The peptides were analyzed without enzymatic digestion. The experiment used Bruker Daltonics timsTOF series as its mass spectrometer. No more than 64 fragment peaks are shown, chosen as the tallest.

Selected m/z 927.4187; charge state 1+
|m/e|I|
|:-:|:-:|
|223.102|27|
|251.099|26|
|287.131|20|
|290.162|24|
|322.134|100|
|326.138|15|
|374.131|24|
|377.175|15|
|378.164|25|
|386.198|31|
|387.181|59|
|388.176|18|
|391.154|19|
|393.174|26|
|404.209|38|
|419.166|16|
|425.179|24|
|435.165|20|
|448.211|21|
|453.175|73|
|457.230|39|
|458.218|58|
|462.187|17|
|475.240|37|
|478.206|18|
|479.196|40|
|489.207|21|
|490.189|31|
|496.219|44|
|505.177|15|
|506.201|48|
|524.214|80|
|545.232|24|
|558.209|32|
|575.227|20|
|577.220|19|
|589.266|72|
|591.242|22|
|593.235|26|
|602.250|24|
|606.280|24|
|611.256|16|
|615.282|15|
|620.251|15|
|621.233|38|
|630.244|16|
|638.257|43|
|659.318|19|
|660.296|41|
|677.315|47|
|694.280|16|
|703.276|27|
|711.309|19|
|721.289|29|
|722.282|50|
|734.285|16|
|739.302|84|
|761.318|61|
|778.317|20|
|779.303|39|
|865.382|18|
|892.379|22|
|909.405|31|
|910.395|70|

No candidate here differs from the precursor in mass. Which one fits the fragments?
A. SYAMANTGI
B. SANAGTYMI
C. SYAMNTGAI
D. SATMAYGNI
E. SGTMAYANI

SYAMANTGI, candidate A. Count of matched b and y ions: 11 for A, 0 for B, 6 for C, 2 for D and 1 for E.

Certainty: 99%
Fragment annotation: b3 (322.134), b7 (739.302), b5 (524.214), b4 (453.175), y6-NH3 (589.266), precursor-NH3 (910.395), y4-NH3 (387.181), y5-NH3 (458.218), b7-NH3 (722.282), b5-H2O (506.201), y7 (677.315), a5 (496.219), b6 (638.257), y7-NH3 (660.296), b8-NH3 (779.303), y5-H2O (457.230), b6-NH3 (621.233), y4 (404.209), y5 (475.240), precursor-H2O (909.405), y4-H2O (386.198), b7-H2O (721.289), a2 (223.102), b2 (251.099), y3 (290.162), y6 (606.280), a4 (425.179), internal-ANT (287.131), b4-H2O (435.165), b8-H2O (778.317), y7-H2O (659.318), a7 (711.309), b6-H2O (620.251)